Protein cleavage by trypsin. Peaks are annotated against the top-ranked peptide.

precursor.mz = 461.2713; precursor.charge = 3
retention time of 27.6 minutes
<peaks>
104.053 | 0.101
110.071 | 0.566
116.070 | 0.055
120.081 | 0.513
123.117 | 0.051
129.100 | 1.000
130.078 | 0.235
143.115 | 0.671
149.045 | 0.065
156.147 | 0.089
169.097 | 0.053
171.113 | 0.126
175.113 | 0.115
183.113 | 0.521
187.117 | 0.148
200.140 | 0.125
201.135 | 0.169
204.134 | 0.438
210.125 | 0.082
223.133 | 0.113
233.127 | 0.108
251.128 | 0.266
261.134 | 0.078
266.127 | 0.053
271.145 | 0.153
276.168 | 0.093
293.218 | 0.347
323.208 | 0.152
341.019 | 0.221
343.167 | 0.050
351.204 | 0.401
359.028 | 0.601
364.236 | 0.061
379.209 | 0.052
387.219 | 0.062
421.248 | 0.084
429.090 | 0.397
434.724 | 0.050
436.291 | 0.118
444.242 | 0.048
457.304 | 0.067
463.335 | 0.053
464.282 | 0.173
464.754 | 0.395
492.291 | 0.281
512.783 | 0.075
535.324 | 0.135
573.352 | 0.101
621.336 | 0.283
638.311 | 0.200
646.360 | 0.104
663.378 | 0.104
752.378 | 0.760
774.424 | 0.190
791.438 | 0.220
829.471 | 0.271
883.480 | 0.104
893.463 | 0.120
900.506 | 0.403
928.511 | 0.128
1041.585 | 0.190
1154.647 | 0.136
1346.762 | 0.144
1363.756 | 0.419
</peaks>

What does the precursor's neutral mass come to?
1380.792 Da, calculated as (m/z − 1.00728) × 3.

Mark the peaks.
110.071	imm. H
120.081	imm. F
200.140	a2
204.134	y2
210.125	b2-H2O
323.208	b3-H2O
351.204	y3
364.236	int LLH
379.209	int LHQ
436.291	b4-H2O
464.282	y4
464.754	y8^2+
492.291	int LLHQ
512.783	y9-NH3^2+
535.324	y5
573.352	b5-H2O
646.360	y6-NH3
663.378	y6
774.424	y7-NH3
791.438	y7
829.471	b7-H2O
900.506	b8-H2O
928.511	y8
1041.585	y9
1154.647	y10

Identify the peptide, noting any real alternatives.
QVLLHQQALFGK [0.99]